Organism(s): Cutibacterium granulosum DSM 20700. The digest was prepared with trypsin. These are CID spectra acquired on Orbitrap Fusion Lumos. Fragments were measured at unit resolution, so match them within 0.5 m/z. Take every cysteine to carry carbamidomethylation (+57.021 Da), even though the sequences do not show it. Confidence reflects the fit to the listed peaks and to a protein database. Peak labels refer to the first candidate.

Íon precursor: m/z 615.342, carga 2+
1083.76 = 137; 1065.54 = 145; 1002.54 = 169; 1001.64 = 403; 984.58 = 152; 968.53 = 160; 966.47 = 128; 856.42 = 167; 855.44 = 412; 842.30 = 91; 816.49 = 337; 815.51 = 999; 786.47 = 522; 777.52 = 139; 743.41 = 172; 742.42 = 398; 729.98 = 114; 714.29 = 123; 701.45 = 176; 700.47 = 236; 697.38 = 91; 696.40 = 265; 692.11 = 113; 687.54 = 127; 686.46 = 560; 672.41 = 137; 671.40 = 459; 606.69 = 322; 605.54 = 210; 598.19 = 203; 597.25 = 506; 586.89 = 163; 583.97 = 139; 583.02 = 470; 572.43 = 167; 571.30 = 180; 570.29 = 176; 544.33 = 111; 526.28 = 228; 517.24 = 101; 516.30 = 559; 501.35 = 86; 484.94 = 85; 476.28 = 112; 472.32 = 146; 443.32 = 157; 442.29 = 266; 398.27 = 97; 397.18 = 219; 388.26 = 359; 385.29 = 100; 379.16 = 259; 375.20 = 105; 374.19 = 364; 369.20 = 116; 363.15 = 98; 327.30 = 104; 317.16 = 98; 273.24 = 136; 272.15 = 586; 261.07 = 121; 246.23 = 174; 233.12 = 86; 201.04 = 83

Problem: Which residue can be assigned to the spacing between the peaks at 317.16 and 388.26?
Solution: gap=71.10; residue=alanine (A); residue mass=71.04

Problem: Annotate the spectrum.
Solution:
y2 +VK: 246.23
y3 +A: 317.16
y4 +A: 388.26
y5 +Q: 516.30
y7 +AV: 686.46
y8 +E: 815.51
y10 +SV: 1001.64
y10^2+: 501.35
b5: 544.33
b7 +AV: 714.29
b4-18: 397.18
b5-18: 526.28
b7-18: 696.40
b10-18: 966.47
b11-18: 1065.54
b10 or y10-17: 984.58
prec-18^2+: 606.69
y5 isotope: 517.24
y7 isotope: 687.54
b7-18 isotope: 697.38
y8 isotope: 816.49
y10 isotope: 1002.54

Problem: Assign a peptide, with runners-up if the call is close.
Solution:
1. EVSVEAVQAAVK (99%)

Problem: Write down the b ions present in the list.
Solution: b5 and b7.

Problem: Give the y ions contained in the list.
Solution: y2, y3, y4, y5, y7, y8 and y10.